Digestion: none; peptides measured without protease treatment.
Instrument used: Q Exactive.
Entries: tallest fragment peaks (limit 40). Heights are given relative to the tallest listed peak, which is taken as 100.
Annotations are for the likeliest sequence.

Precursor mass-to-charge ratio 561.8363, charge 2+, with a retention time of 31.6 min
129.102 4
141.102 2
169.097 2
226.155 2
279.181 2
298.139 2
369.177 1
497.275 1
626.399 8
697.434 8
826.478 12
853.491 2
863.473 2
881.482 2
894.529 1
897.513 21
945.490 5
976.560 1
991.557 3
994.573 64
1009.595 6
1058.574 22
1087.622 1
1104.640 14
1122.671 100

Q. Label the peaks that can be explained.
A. 141.102 -> internal PA-CO, 169.097 -> internal PA, 226.155 -> b2, 279.181 -> b3-H2O, 298.139 -> internal PAE, 369.177 -> internal PAEA, 497.275 -> b5, 626.399 -> y5, 697.434 -> y6, 826.478 -> y7, 897.513 -> y8, 976.560 -> y9-H2O, 991.557 -> b9, 994.573 -> y9

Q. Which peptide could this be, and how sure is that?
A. KPAEAPRLQL, probability 99%

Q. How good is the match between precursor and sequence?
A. Expected m/z 561.8351; deviation +2.1 ppm.

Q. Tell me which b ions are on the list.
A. b2, b5 and b9.